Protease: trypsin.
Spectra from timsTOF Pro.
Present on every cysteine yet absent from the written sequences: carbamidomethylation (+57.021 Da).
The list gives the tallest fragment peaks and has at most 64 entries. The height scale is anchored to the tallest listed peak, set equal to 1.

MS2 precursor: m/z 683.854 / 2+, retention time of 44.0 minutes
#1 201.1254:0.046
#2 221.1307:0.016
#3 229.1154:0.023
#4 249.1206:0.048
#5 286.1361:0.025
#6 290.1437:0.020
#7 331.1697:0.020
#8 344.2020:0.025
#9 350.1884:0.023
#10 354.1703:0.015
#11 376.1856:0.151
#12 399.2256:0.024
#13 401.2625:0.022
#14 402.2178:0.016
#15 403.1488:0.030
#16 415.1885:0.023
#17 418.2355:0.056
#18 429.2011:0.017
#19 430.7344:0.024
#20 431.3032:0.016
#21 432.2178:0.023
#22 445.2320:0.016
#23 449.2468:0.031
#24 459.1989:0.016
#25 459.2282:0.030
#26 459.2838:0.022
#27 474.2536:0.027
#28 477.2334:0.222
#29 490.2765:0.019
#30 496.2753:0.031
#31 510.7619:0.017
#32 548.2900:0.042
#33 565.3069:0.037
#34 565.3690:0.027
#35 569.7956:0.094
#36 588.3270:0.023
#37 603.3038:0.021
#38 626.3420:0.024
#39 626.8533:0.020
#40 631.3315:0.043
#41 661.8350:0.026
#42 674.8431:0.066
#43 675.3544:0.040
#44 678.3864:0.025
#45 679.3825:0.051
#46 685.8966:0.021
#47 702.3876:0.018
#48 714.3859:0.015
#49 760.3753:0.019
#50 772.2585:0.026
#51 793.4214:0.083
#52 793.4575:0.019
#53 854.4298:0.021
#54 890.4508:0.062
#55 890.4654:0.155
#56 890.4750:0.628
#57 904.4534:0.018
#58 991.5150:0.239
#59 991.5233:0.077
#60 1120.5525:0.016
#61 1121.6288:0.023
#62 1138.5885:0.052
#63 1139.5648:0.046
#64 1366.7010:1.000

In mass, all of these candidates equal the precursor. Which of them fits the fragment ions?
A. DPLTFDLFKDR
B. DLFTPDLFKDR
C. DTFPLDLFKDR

Result: B, DLFTPDLFKDR. Count of matched b and y ions: 6 for A, 13 for B and 6 for C.

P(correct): 0.99
Peaks accounted for:
  1366.7010 p
  890.4750 y7
  477.2334 b4
  376.1856 b3
  569.7956 y9^2
  793.4214 y6
  991.5233 y8
  674.8431 p-H2O^2
  418.2355 y3
  1138.5885 y9
  249.1206 FT internal
  201.1254 a2
  548.2900 y4-NH3
  565.3069 y4
  459.2282 b4-H2O
  678.3864 y5
  626.3420 y10^2
  229.1154 b2
  290.1437 y2